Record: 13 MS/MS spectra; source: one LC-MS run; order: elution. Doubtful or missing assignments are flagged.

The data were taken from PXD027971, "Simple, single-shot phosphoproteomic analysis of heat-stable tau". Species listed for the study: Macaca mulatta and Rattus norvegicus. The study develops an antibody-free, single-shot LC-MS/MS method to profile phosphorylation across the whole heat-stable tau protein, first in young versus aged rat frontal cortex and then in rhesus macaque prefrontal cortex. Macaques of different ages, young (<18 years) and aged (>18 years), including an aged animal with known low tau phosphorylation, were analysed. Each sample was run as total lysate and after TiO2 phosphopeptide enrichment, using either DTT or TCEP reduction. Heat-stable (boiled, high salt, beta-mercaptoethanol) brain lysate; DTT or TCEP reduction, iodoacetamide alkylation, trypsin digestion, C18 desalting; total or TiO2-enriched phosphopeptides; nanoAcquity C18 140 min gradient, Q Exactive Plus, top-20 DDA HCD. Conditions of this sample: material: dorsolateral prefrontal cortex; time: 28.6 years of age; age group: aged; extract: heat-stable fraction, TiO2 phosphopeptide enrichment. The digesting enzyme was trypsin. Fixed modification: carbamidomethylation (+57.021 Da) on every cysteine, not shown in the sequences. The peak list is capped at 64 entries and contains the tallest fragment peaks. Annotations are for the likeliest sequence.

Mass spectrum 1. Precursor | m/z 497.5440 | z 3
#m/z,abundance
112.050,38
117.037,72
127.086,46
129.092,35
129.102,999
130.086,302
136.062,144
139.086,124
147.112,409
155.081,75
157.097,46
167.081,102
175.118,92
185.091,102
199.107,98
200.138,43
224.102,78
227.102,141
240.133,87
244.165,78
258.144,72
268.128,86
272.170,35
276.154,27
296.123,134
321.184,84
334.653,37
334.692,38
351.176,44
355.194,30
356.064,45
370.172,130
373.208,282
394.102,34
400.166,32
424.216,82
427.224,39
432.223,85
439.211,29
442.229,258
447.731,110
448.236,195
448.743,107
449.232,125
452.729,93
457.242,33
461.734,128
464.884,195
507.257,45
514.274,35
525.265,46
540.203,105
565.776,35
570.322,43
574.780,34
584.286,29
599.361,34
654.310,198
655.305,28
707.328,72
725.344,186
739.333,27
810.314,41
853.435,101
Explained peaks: 147.112 y1 +K, 276.154 y2 +E, 373.208 y3 +P, 540.203 y4 +S[Phospho], 334.653 y5 2+ +K, 739.333 y6 +A, 370.172 y6 2+, 129.102 y1-H2O, 130.086 y1-NH3, 258.144 y2-H2O, 355.194 y3-H2O, 442.229 y4-H3PO4, 570.322 y5-H3PO4, 321.184 y6-H3PO4 2+, 514.274 y9-H3PO4 2+, 167.081 b2-H3PO4, 268.128 b3-H3PO4, 525.265 b5-H3PO4, 654.310 b6-H3PO4, 725.344 b7-H3PO4, 853.435 b8-H3PO4, 427.224 b8-H3PO4 2+, 464.884 parent-H3PO4 3+, 199.107 int(PT), 200.138 int(AK), 227.102 int(PE), 394.102 int(S[Phospho]PE)
Likeliest peptide: S[Phospho]PTKEEAKS[Phospho]PEK 0.90; else SPT[Phospho]KEEAKS[Phospho]PEK 0.05
Positional isomers that this scan does not fully resolve.

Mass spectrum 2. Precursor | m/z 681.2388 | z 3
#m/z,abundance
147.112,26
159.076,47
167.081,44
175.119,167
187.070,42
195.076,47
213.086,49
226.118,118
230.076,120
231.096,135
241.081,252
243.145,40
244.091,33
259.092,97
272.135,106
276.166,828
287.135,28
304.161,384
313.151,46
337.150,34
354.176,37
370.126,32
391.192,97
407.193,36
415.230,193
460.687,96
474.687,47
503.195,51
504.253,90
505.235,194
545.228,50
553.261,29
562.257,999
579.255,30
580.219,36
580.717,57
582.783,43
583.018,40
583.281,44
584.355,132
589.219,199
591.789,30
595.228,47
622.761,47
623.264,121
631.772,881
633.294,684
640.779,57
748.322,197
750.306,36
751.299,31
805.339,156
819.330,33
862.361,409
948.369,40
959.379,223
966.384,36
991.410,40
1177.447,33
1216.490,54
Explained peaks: 175.119 y1 +R, 276.166 y2 +T, 391.192 y3 +D, 505.235 y4 +N, 562.257 y5 +G, 633.294 y6 +A, 748.322 y7 +D, 805.339 y8 +G, 862.361 y9 +G, 991.410 y10 +E, 259.092 b2 +EE, 545.228 y5-NH3, 241.081 b2-H2O, 370.126 b3-H2O, 231.096 a2, 159.076 int(EG-CO), 187.070 int(EG), 230.076 int(ND), 243.145 int(NK), 244.091 int(EN)
Likeliest peptide: EEENKS[Phospho]S[Phospho]SEGGDAGNDTR 0.40; else EEENKS[Phospho]SS[Phospho]EGGDAGNDTR 0.30; else EEENKSS[Phospho]S[Phospho]EGGDAGNDTR 0.25
Positional isomers that this scan does not fully resolve.

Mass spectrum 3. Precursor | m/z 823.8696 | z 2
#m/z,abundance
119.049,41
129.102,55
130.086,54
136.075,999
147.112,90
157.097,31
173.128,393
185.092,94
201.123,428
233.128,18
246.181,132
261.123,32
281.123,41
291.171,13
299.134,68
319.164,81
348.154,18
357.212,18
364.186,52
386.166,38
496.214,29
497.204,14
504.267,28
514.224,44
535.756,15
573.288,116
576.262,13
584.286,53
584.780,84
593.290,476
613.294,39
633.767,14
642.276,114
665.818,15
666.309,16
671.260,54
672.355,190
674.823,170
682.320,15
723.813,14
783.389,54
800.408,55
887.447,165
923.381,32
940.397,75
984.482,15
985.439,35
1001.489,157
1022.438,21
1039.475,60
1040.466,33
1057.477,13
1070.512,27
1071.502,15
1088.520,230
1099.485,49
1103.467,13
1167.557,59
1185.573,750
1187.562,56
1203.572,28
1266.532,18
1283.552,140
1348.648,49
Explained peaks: 147.112 y1 +K, 246.181 y2 +V, 504.267 y4 +EE, 671.260 y5 +S[Phospho], 985.439 y8 +SQV, 1283.552 y11 +PSN, 642.276 y11 2+, 723.813 y12 2+ +Y, 201.123 b2 +SL, 364.186 b3 +Y, 129.102 y1-H2O, 130.086 y1-NH3, 357.212 y3-H2O, 573.288 y5-H3PO4, 672.355 y6-H3PO4, 800.408 y7-H3PO4, 887.447 y8-H3PO4, 1001.489 y9-H3PO4, 1088.520 y10-H3PO4, 1185.573 y11-H3PO4, 1266.532 y11-NH3, 593.290 y11-H3PO4 2+, 633.767 y11-NH3 2+, 1348.648 y12-H3PO4, 674.823 y12-H3PO4 2+, 173.128 a2, 157.097 int(PS-CO), 185.092 int(PS), 233.128 int(YP-CO), 261.123 int(YP), 281.123 int(PSN-H2O), 299.134 int(PSN), 348.154 int(YPS), 386.166 int(PSNS), 514.224 int(PSNSQ), 613.294 int(PSNSQV), 136.075 immonium Y
Likeliest peptide: SLYPSNSQVS[Phospho]EEVK 0.99

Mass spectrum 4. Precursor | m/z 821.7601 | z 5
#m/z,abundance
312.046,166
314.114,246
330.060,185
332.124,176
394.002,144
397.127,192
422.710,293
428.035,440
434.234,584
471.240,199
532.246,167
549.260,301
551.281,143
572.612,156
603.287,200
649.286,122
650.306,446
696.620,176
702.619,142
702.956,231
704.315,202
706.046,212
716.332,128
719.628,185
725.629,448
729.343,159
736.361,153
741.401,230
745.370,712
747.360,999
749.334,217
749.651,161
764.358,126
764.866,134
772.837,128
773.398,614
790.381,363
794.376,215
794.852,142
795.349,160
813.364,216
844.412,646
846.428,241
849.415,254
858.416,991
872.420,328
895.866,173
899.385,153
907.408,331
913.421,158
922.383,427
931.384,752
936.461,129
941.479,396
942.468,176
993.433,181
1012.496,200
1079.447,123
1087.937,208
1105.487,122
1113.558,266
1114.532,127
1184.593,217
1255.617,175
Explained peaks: 434.234 y4, 549.260 y5 +D, 650.306 y6 +T, 747.360 y7 +P, 844.412 y8 +P, 422.710 y8 2+, 907.408 y17 2+, 895.866 b16 2+, 931.384 b17 2+ +A, 702.619 b19 3+ +PM[Oxidation], 729.343 y7-H2O, 913.421 y9-H3PO4, 1012.496 y10-H3PO4, 1113.558 y11-H3PO4, 1184.593 y12-H3PO4, 1255.617 y13-H3PO4, 745.370 y15-H3PO4 2+, 858.416 y17-H3PO4 2+, 649.286 b6-H2O, 922.383 b17-H2O 2+, 1087.937 b20-H2O 2+, 314.114 int(PM[Oxidation]S-H2O), 332.124 int(PM[Oxidation]S), 532.246 int(PEPHA), 603.287 int(PEPHAA), 702.956 b19 3+ isotope
Likeliest peptide: EETGHLM[Oxidation]QAEDTSHHAAPM[Oxidation]SVPEPHAATVS[Phospho]PPTDGTTR 0.90

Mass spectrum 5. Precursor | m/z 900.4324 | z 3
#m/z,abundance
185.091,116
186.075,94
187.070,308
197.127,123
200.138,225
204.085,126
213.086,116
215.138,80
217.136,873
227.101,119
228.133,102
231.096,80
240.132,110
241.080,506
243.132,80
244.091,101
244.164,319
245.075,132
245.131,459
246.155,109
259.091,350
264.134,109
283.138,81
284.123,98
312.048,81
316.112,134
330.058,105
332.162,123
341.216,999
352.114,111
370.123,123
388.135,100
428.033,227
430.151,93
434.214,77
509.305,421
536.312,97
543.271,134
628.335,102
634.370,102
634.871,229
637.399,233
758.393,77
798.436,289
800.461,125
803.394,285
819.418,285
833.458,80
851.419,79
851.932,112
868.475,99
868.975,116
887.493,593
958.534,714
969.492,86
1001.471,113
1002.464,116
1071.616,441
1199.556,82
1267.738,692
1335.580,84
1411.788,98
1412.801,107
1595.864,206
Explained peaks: 244.164 y2 +PK, 341.216 y3 +P, 509.305 y5 +PA, 637.399 y6 +K, 800.461 y7 +Y, 887.493 y8 +S, 958.534 y9 +A, 1071.616 y10 +L, 536.312 y10 2+, 1267.738 y12 +PV, 634.370 y12 2+, 1411.788 y14 +GS, 1595.864 y16 +PS, 798.436 y16 2+, 245.131 b2 +LM, 332.162 b3 +S, 868.475 y18-H3PO4 2+, 969.492 y20-H3PO4 2+, 217.136 a2, 185.091 int(PS), 187.070 int(DA), 197.127 int(PV), 868.975 y18-H3PO4 2+ isotope, 1412.801 y14 isotope
Likeliest peptide: LMSSSGTSDAS[Phospho]PSGSPVLASYKPAPPK 0.80; else LMSSSGTS[Phospho]DASPSGSPVLASYKPAPPK 0.05
Positional isomers that this scan does not fully resolve.

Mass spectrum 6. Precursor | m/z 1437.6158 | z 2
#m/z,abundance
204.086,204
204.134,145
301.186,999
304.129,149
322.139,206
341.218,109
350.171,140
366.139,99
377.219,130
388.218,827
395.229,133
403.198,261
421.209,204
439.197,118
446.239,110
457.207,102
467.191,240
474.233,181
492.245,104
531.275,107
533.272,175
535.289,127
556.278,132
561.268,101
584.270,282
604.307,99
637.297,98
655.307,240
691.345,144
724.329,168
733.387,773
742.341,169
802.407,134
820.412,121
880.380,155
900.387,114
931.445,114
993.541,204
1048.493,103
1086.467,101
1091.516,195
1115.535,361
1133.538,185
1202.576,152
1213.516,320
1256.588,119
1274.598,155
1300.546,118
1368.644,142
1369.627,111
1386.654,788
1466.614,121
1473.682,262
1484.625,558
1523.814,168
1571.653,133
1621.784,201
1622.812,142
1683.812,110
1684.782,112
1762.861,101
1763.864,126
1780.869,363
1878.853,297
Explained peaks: 204.134 y2 +GK, 301.186 y3 +P, 388.218 y4 +S, 535.289 y5 +F, 733.387 y7 +PT, 900.387 y8 +S[Phospho], 1213.516 y11 +PSE, 1300.546 y12 +S, 1484.625 y14 +PS, 1571.653 y15 +S, 1878.853 y18 +PPL, 322.139 b3 +AYS, 584.270 b5 +YV, 655.307 b6 +A, 742.341 b7 +S, 802.407 y8-H3PO4, 931.445 y9-H3PO4, 1115.535 y11-H3PO4, 1202.576 y12-H3PO4, 1386.654 y14-H3PO4, 1466.614 y14-H2O, 1473.682 y15-H3PO4, 1683.812 y17-H3PO4, 1780.869 y18-H3PO4, 304.129 b3-H2O, 467.191 b4-H2O, 637.297 b6-H2O, 724.329 b7-H2O, 556.278 a5, 350.171 int(SYV), 395.229 int(PPLS), 421.209 int(SYVA)
Likeliest peptide: AYSYVASSS[Phospho]PPLSPSSPSES[Phospho]PTFSPGK 0.80; else AYSYVASS[Phospho]SPPLSPSSPSES[Phospho]PTFSPGK 0.10
Positional isomers that this scan does not fully resolve.

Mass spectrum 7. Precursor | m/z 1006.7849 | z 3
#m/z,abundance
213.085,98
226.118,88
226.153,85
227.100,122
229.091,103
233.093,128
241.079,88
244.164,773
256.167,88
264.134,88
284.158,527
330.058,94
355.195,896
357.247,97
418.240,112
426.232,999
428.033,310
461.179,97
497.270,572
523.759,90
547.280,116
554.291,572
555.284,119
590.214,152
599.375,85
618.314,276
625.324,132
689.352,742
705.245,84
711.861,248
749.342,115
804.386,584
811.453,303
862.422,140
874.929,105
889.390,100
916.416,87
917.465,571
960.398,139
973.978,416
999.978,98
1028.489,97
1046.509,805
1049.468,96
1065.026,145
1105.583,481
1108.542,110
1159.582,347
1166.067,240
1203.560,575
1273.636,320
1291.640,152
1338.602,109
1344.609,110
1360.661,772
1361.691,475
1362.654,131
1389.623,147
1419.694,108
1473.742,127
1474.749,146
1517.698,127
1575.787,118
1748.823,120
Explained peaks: 418.240 y3 +KDR, 547.280 y4 +E, 618.314 y5 +A, 689.352 y6 +A, 804.386 y7 +D, 917.465 y8 +L, 1046.509 y9 +E, 523.759 y9 2+, 1159.582 y10 +L, 1273.636 y11 +N, 1360.661 y12 +S, 1473.742 y13 +L, 1748.823 y16 +SST, 874.929 y16 2+, 973.978 y18 2+ +PT, 233.093 b2 +MT, 461.179 b4 +NN, 590.214 b5 +E, 705.245 b6 +D, 1028.489 y9-H2O, 1065.026 y20-H3PO4 2+, 1108.542 y21-H3PO4 2+, 1166.067 y22-H3PO4 2+, 1344.609 y25-H3PO4 2+, 1474.749 y13 isotope
Likeliest peptide: MTNNEDSLS[Phospho]PTSSTLSNLELDAAEKDR 0.95

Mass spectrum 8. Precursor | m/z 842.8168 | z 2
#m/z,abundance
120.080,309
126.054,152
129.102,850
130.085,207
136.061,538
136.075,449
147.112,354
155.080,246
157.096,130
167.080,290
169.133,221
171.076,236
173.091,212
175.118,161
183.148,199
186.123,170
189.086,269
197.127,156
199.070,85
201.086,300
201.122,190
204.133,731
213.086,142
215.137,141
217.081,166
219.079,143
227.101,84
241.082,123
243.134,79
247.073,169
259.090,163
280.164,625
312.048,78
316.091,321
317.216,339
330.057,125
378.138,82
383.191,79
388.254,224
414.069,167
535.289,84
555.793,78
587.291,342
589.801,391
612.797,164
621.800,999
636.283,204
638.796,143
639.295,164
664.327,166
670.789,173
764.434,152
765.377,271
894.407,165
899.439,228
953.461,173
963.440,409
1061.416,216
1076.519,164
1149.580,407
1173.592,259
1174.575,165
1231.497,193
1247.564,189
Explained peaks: 147.112 y1 +K, 204.133 y2 +G, 317.216 y3 +L, 388.254 y4 +A, 535.289 y5 +M[Oxidation], 664.327 y6 +E, 765.377 y7 +T, 383.191 y7 2+, 894.407 y8 +E, 1061.416 y9 +S[Phospho], 636.283 y11 2+ +PL, 247.073 b2 +DM, 414.069 b3 +S[Phospho], 129.102 y1-H2O, 130.085 y1-NH3, 186.123 y2-H2O, 963.440 y9-H3PO4, 1076.519 y10-H3PO4, 587.291 y11-H3PO4 2+, 670.789 y12-H3PO4 2+, 316.091 b3-H3PO4, 219.079 a2, 378.138 int(S[Phospho]PL)
Likeliest peptide: DMS[Phospho]PLS[Phospho]ETEM[Oxidation]ALGK 0.99

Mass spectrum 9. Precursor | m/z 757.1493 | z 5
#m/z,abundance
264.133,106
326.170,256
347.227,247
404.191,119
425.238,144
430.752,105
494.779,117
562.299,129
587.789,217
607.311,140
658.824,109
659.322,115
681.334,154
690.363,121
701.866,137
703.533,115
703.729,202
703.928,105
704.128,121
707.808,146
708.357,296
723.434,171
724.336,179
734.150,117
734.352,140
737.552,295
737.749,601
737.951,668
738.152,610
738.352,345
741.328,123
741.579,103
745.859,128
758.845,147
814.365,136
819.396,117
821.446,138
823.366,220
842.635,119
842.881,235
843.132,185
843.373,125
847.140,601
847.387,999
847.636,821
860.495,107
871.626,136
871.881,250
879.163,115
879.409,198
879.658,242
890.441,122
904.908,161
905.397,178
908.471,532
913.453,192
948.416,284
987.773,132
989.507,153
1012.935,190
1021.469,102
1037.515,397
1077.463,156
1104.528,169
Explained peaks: 347.227 y3 +SLK, 607.311 y5 +ME, 708.357 y6 +T, 821.446 y7 +L, 908.471 y8 +S, 1037.515 y9 +E, 587.789 y10 2+ +H, 724.336 y13 2+ +SGE, 723.434 b7, 860.495 b8 +H, 430.752 b8 2+, 494.779 b9 2+ +Q, 701.866 b13 2+, 758.845 y14-H3PO4 2+, 823.366 y15-H3PO4 2+, 904.908 y16-H3PO4 2+, 948.416 y17-H3PO4 2+, 1012.935 y18-H3PO4 2+, 1077.463 y19-H3PO4 2+, 737.552 parent-H3PO4 5+, 326.170 int(PDL), 425.238 int(PDLV), 562.299 int(PDLVH), 737.749 parent-H3PO4 5+ isotope, 737.951 parent-H3PO4 5+ 2nd isotope, 738.152 parent-H3PO4 5+ 3rd isotope
Likeliest peptide: VAKPDLVHQEAVDKEESYES[Phospho]SGEHESLTMESLK 0.85; else VAKPDLVHQEAVDKEESYESS[Phospho]GEHESLTMESLK 0.15
Positional isomers that this scan does not fully resolve.

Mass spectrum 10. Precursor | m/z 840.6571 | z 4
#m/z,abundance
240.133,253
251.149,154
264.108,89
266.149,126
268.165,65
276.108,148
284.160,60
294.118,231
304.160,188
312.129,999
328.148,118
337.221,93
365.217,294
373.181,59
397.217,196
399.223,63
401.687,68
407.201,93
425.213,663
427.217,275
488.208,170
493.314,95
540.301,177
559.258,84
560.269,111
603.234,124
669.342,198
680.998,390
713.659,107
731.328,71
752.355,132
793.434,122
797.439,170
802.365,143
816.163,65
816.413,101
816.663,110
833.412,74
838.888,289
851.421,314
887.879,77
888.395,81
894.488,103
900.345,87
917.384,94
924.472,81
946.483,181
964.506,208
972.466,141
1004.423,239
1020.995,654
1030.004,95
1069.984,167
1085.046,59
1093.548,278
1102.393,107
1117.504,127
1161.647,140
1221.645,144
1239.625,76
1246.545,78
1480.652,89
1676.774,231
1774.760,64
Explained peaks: 304.160 y2 +ER, 900.345 y7, 1102.393 y9 +SD, 1774.760 y15, 887.879 y15 2+, 1069.984 y19 2+, 713.659 y19 3+, 312.129 b3 +SSH, 425.213 b4 +L, 752.355 b7 +PTE, 851.421 b8 +V, 964.506 b9 +I, 1093.548 b10 +E, 1221.645 b11 +K, 793.434 b15 2+, 373.181 y3-H3PO4, 488.208 y4-H3PO4, 603.234 y5-H3PO4, 731.328 y6-H3PO4, 802.365 y7-H3PO4, 401.687 y7-H3PO4 2+, 917.384 y8-H3PO4, 1004.423 y9-H3PO4, 1117.504 y10-H3PO4, 559.258 y10-H3PO4 2+, 1246.545 y11-H3PO4, 1480.652 y13-H3PO4, 1676.774 y15-H3PO4, 838.888 y15-H3PO4 2+, 972.466 y18-H3PO4 2+, 1020.995 y19-H3PO4 2+, 1085.046 y20-H3PO4 2+, 294.118 b3-H2O, 407.201 b4-H2O, 833.412 b8-H2O, 397.217 a4, 816.163 parent-H3PO4 4+, 251.149 int(HL), 266.149 int(PPA), 268.165 int(PAV), 284.160 int(PVS), 328.148 int(PTE), 365.217 int(PPAV), 427.217 int(PTEV), 540.301 int(PTEVI), 560.269 int(PVSFE), 669.342 int(PTEVIE), 816.413 parent-H3PO4 4+ isotope, 816.663 parent-H3PO4 4+ 2nd isotope
Likeliest peptide: SSHLPTEVIEKPPAVPVSFEISDAKDDS[Phospho]ER 0.99

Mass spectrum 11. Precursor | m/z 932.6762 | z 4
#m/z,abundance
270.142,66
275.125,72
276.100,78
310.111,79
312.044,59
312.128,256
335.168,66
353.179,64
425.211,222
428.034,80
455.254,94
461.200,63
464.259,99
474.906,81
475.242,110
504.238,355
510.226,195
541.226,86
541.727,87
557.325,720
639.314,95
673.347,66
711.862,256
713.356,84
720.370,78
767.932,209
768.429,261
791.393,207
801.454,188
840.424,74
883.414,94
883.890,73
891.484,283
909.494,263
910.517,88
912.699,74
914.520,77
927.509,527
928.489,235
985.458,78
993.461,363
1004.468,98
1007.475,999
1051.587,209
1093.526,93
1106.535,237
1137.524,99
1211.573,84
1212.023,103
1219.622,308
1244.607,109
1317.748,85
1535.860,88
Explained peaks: 557.325 y5, 1007.475 y9, 504.238 y9 2+, 310.111 b3 +GHD, 510.226 b5 +LS, 720.370 b7 +PL, 791.393 b8 +A, 993.461 b10 +SD, 1106.535 b11 +I, 1219.622 b12 +L, 840.424 b17 2+, 909.494 y9-H3PO4, 455.254 y9-H3PO4 2+, 270.142 int(PAT)
Likeliest peptide: GHDLSPLASDILTNTSGSM[Oxidation]DEGDDYLPATT[Phospho]PALEK 0.65; else GHDLSPLASDILTNTSGSM[Oxidation]DEGDDYLPAT[Phospho]TPALEK 0.20
Positional isomers that this scan does not fully resolve.

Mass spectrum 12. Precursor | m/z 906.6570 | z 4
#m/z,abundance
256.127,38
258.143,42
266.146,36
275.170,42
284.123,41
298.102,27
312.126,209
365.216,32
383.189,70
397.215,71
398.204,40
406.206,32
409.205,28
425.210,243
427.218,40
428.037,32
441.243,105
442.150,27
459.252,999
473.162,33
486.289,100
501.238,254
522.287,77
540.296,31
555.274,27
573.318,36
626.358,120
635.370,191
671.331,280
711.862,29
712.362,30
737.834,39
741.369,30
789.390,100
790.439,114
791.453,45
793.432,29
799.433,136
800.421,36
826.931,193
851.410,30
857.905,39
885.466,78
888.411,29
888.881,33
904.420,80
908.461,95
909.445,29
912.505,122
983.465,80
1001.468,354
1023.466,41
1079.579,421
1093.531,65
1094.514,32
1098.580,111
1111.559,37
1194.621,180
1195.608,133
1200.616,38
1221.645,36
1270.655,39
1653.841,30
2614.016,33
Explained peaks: 275.170 y2 +QK, 459.252 y4 +PS, 671.331 y6 +PD, 799.433 y7 +K, 912.505 y8 +L, 1098.580 y9 +W, 1270.655 y11 +AT, 826.931 y15 2+, 908.461 y16 2+ +Y, 298.102 b3 +[Gln->pyro-Glu]-QAD, 442.150 b5 +SG, 258.143 y2-NH3, 441.243 y4-H2O, 284.123 int(PDA), 383.189 int(PDAV), 406.206 int(YNK), 555.274 int(PDAVAT)
Likeliest peptide: [Gln->pyro-Glu]-QADSGS[Phospho]S[Phospho]EEKQLYNKYPDAVATWLKPDPSQK 0.45; else [Gln->pyro-Glu]-QADSGS[Phospho]SEEKQLY[Phospho]NKYPDAVATWLKPDPSQK 0.15; else [Gln->pyro-Glu]-QADSGSS[Phospho]EEKQLY[Phospho]NKYPDAVATWLKPDPSQK 0.10; else [Gln->pyro-Glu]-QADS[Phospho]GSS[Phospho]EEKQLYNKYPDAVATWLKPDPSQK 0.10
Positional isomers that this scan does not fully resolve.

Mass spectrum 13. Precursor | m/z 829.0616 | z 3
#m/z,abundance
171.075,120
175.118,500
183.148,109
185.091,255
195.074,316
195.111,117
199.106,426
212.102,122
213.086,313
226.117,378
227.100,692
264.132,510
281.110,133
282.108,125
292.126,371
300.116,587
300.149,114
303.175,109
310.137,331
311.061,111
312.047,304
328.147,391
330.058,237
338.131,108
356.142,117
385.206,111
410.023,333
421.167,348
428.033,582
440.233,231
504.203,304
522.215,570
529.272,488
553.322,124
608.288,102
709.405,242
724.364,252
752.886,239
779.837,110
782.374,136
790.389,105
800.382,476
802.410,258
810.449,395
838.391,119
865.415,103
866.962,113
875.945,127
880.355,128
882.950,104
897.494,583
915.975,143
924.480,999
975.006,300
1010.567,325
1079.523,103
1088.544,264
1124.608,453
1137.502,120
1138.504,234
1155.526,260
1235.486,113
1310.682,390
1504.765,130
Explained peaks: 175.118 y1 +R, 303.175 y2 +Q, 440.233 y3 +H, 553.322 y4 +L, 709.405 y6 +GV, 810.449 y7 +T, 1010.567 y9 +LS, 1124.608 y10 +N, 1310.682 y11 +W, 1504.765 y13 +GH, 752.886 y13 2+, 924.480 y16 2+ +PFV, 975.006 y17 2+ +T, 311.061 b2 +ET[Phospho], 915.975 y16-NH3 2+, 213.086 b2-H3PO4, 310.137 b3-H3PO4, 328.147 int(PET)
Likeliest peptide: ET[Phospho]PETPFVGHWNLSTGVLHQR 0.98